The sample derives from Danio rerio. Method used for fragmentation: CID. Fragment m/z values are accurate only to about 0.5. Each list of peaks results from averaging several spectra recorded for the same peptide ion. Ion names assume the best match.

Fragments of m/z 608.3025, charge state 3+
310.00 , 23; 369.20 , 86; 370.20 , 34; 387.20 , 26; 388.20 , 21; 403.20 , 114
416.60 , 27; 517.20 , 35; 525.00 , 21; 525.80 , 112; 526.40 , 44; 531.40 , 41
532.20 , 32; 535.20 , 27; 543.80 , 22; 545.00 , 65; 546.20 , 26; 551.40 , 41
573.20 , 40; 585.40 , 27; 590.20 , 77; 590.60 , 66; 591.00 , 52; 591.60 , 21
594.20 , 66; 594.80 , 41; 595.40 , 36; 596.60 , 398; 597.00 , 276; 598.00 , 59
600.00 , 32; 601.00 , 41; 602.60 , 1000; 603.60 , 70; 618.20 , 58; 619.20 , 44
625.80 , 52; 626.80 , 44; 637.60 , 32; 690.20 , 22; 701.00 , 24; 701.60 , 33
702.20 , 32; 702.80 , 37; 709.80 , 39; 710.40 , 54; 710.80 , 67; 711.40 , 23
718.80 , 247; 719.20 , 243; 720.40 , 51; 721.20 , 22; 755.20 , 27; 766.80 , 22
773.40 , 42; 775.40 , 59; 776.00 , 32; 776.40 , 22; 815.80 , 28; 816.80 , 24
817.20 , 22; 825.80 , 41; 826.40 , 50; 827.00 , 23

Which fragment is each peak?
- 369.20: b4-H2O
- 403.20: y3
- 525.80: y9²⁺
- 573.20: b6
- 602.60: precursor-H2O³⁺
- 618.20: y5
- 718.80: y13²⁺
- 719.20: y6
- 773.40: b8

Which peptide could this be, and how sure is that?
#1 GDTLGETVAFLTSQNNR, 0.99

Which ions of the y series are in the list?
y3, y5, y6, y9 and y13.